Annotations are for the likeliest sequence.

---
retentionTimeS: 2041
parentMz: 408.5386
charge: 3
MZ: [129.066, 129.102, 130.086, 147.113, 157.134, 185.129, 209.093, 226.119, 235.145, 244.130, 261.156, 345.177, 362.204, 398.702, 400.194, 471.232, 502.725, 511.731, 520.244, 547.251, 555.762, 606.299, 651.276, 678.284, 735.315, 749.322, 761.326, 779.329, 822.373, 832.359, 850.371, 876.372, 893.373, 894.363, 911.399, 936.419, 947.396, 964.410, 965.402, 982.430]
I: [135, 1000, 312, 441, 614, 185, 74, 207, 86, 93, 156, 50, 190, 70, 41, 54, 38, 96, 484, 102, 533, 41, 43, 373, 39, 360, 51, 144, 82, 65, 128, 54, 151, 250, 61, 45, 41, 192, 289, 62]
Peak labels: {"y1": 147.113, "y2": 261.156, "y3": 362.204, "y6++": 398.702, "y9++": 520.244, "y10++": 555.762, "b2": 185.129, "y1-H2O": 129.102, "y1-NH3": 130.086, "y2-NH3": 244.130, "y3-NH3": 345.177, "y9-NH3++": 511.731, "y10-NH3++": 547.251, "a2": 157.134, "internal AG": 129.066, "internal GADR": 400.194}
Candidate sequences:
#1 LAGADRYDTNK (prob. 99%)
Elemental formula: C51H82N16O19; Monoisotopic mass: 1222.5942 Da; Error: -0.2 ppm; Intensity explained: 61%; Bond coverage: 6 of 10; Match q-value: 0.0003; Residues whose order the peaks leave open: G3-D5, R6-D8

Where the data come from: Proteolysis: trypsin. Fragmentation was carried out by HCD, with Orbitrap Exploris 480 as the instrument.